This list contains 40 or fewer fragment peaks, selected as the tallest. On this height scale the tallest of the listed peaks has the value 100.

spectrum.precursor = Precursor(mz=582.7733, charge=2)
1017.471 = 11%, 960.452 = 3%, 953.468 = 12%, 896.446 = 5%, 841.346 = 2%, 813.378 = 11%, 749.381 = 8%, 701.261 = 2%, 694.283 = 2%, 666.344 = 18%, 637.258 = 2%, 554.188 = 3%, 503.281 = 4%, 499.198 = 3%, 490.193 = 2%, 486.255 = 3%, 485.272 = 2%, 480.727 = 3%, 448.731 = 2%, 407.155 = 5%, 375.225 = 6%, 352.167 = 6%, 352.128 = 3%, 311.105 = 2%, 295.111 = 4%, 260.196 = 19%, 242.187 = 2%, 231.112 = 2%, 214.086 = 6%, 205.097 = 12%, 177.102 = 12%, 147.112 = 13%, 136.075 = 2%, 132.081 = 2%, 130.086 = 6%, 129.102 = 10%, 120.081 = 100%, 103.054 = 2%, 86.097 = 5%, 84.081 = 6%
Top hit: FGFM[Oxidation]YQDLK (99%)
Modified residues: oxidation on M4; Molecular formula: C55H77N11O15S; Calculated monoisotopic mass: 1163.5321 Da; Mass error: -0.1 ppm; Share of listed intensity explained: 93%; Bonds covered: 8 of 8; From protein: 20 kDa chaperonin, chloroplastic (CHLRE_12g505850v5, A8IJY7); Order not fixed by the main ion series: none
Peak labels: 120.081 = F immonium; 260.196 = y2; 666.344 = y5; 147.112 = y1; 177.102 = a2; 953.468 = y8-CH4SO; 205.097 = b2; 813.378 = y6; 1017.471 = y8; 129.102 = y1-H2O; 749.381 = y6-CH4SO; 130.086 = y1-NH3; 375.225 = y3; 84.081 = K-NH3 immonium; 352.167 = b3; 896.446 = y7-CH4SO; 86.097 = L/I immonium; 407.155 = YQD internal; 503.281 = y4; 295.111 = FM[Oxidation] internal; 554.188 = M[Oxidation]YQD internal; 960.452 = y7; 499.198 = b4; 486.255 = y4-NH3; 480.727 = y7^2+; 448.731 = y7-CH4SO^2+; 242.187 = y2-H2O; 311.105 = M[Oxidation]Y internal; 841.346 = b7-CH4SO; 485.272 = y4-H2O; 136.075 = Y immonium

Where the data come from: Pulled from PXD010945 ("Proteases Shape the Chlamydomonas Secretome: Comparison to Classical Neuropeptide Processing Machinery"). Sample species: Chlamydomonas reinhardtii. The protein sample was treated with trypsin for digestion. What were the spectra measured on? Orbitrap Fusion.